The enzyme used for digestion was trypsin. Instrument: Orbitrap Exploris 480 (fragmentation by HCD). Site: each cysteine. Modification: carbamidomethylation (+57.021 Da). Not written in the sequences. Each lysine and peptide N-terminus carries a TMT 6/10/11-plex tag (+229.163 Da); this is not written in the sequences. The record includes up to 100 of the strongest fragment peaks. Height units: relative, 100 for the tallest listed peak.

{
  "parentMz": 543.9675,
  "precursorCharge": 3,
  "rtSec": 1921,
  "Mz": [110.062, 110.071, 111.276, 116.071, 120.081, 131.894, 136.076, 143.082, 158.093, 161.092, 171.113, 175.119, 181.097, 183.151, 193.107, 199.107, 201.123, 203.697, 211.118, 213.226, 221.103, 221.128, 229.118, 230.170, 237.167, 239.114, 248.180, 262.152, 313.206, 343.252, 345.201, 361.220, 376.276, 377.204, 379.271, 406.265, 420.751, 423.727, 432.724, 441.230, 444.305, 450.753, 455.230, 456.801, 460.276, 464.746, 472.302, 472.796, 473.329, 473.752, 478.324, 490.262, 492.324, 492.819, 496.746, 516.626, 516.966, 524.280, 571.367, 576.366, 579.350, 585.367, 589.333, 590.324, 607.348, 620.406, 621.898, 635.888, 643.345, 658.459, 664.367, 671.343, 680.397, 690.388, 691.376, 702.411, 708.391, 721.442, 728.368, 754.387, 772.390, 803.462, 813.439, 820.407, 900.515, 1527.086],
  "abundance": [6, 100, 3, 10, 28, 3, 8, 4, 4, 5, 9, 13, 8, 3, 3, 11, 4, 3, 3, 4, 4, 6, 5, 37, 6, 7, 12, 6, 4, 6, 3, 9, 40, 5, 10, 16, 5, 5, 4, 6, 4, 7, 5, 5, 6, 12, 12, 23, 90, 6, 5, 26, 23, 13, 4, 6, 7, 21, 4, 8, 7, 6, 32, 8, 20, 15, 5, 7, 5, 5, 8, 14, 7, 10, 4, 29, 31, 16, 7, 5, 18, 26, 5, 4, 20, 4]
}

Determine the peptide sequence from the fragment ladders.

For the precursor at m/z 543.9675 in charge state 3+, the neutral mass is 1628.881 Da.

The y series goes from the C-terminus, and its starting value is water plus a proton (19.018):
y1 376.276: +357.258 = K(+229.16)
y2 473.329: +97.053 = P
y3 620.406: +147.077 = F
y4 721.442: +101.036 = T
Delta mass, final y ion to intact peptide (MH+): 908.45 = residues not identified by this step

Series: b; read from: N-terminus; start: a proton (1.007):
b1 377.204: +376.197 = M(+15.99) with the terminal +229.16
b2 524.280: +147.076 = F
b3 671.343: +147.063 = F
b4 772.390: +101.047 = T

The complement of y 721.442 lies 137.06 from b 772.390: H

The matching peptide is M[Oxidation]FFTHTFPK; 1628.879 Da is its calculated mass.

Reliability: near certain
Fragment matches:
- Imm-H, 110.07
- y2, 473.33
- y1, 376.28
- cleaved tag, 230.17
- b4-CH4SO, 708.39
- Imm-F, 120.08
- b2, 524.28
- b3-CH4SO, 607.35
- b4, 772.39
- y4, 721.44
- y3, 620.41
- b3, 671.34
- y4(2+), 361.22
- b2-CH4SO, 460.28
- y2(2+), 237.17
- b5(2+), 455.23
- a3, 643.35
- b1, 377.20
- y5-H2O(2+), 420.75
- b4-H2O, 754.39
- b6-H2O(2+), 496.75